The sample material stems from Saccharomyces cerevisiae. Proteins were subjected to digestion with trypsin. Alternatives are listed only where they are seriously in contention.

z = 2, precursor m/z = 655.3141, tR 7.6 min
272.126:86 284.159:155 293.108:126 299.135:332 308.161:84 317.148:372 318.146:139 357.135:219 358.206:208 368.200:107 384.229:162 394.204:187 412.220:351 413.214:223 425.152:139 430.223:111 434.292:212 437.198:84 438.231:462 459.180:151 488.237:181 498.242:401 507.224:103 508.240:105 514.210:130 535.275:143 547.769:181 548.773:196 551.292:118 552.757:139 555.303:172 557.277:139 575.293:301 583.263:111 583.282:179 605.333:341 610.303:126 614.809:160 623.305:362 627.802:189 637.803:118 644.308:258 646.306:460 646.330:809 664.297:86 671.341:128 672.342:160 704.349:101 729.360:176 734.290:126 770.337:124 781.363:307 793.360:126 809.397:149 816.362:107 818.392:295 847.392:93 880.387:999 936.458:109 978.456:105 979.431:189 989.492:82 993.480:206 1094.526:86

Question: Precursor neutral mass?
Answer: 1308.614 Da [(m/z − 1.00728) × 2].

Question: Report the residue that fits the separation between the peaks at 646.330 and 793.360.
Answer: The difference is 147.030, which corresponds to methionine (M) with oxidation, residue mass 147.035.

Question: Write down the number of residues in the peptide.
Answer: A total of 13 residues.

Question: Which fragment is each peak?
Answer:
  438.231 y4
  575.293 y5 +H
  646.330 y6 +A
  793.360 y7 +M[+15.9949]
  880.387 y8 +S
  993.480 y9 +L
  1094.526 y10 +T
  547.769 y10++
  583.282 y11++ +A
  317.148 b4
  430.223 b5 +L
  664.297 b7 +SM[+15.9949]
  488.237 y9-H2O++
  299.135 b4-H2O
  412.220 b5-H2O
  646.306 precursor-H2O++

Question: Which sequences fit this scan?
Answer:
* GSATLSM[+15.9949]AHAGYK - very strong, 99%

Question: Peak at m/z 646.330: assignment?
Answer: The peak at m/z 646.330 comes from y6, that is, the last 6 residues (AHAGYK), charge 1+.

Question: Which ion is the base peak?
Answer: What appears at m/z 880.387 is y8, namely the last 8 residues (SMAHAGYK), charge 1+.